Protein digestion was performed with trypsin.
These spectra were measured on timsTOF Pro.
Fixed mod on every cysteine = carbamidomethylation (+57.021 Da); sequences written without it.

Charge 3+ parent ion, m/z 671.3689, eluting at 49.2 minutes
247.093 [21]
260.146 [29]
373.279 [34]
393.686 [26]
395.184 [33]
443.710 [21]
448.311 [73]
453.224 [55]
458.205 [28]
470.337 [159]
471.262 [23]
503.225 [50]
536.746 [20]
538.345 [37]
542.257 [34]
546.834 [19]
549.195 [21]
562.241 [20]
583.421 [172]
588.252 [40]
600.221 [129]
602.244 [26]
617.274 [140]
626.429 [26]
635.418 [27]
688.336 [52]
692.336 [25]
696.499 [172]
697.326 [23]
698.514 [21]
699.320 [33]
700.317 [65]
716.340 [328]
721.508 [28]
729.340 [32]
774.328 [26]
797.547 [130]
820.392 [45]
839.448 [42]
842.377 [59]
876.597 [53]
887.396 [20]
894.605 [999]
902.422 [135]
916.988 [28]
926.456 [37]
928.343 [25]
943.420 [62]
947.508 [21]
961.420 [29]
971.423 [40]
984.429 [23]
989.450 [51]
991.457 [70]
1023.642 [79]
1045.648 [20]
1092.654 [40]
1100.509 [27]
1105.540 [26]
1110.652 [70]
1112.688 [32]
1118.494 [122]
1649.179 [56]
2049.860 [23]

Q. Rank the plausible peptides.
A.
#1 KMENNVWSEPTILPILK	0.99

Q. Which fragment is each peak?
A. 894.605 (y8) | 716.340 (b6) | 696.499 (y6) | 583.421 (y5) | 470.337 (y4) | 617.274 (b5) | 902.422 (b7) | 797.547 (y7) | 1118.494 (b9) | 1023.642 (y9) | 876.597 (y8-18) | 989.450 (b8) | 503.225 (b4) | 971.423 (b8-18) | 1092.654 (y10-18) | 373.279 (y3) | 699.320 (b6-17) | 260.146 (b2) | 546.834 (y10-18^2+)

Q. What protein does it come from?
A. Thiol:disulfide interchange protein (BKM63_11760, A0A1J7BSX4), residues 572 to 588.

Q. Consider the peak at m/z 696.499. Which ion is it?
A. The m/z 696.499 peak is y6, meaning the last 6 residues (ILPILK), charge 1+.

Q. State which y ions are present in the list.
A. y3, y4, y5, y6, y7, y8 and y9.